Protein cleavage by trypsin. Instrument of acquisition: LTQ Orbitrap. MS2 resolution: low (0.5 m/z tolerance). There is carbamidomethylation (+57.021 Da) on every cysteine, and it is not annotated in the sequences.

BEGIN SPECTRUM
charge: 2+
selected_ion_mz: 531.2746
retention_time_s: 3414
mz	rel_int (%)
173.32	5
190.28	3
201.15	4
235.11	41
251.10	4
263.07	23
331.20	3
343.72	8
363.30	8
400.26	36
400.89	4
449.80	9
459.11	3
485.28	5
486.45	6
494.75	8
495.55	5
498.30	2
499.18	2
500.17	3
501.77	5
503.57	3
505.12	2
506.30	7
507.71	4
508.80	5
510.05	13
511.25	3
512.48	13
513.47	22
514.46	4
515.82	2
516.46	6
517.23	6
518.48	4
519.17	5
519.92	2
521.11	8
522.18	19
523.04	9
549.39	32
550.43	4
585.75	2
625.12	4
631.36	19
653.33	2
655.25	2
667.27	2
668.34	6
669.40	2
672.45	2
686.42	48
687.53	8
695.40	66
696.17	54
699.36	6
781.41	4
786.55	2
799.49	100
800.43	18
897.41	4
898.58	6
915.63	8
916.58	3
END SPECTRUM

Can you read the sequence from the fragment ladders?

Charge 2+ and m/z 531.2746 put the neutral mass of the precursor at 1060.535 Da.

y series read C-terminus first; origin at water plus a proton (19.018):
y? 363.30: +344.28 = a stretch of undetermined residues
y? 549.39: +186.09 = W
y? 686.42: +137.03 = H
y? 799.49: +113.07 = L/I
y? 898.58: +99.09 = V
Gap from the last y ion to MH+: 162.96 = Y

Reading the b ions from the N-terminus, with a proton (1.007) as the start:
b2 263.07: +262.06 = a gap that may be D + F, or D + M(+15.99), or M + M, or V + Y (this step gives no order)
b4 513.47: +250.40 = a gap that may be H + L/I, or S + Y (this step gives no order)
b5 699.36: +185.89 = W
b6 786.55: +87.19 = S
b7 915.63: +129.08 = E
Gap between the last b ion and the whole peptide (MH+, less water): 127.90 = K/Q

The matched peptide is YVIHWSEK, calculated mass 1060.534 Da. The ladders do not distinguish L from I or K from Q.

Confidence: 99%
Peak identities:
a2	235.11
b2	263.07
y5++	343.72
y3	363.30
y6++	400.26
y7++	449.80
b4	513.47
b4 iso1	514.46
parent-H2O++	522.18
y4	549.39
y4 iso1	550.43
y5-H2O	668.34
y5	686.42
y5 iso1	687.53
b5	699.36
y6-H2O	781.41
b6	786.55
y6	799.49
y6 iso1	800.43
y7	898.58
b7	915.63
b7 iso1	916.58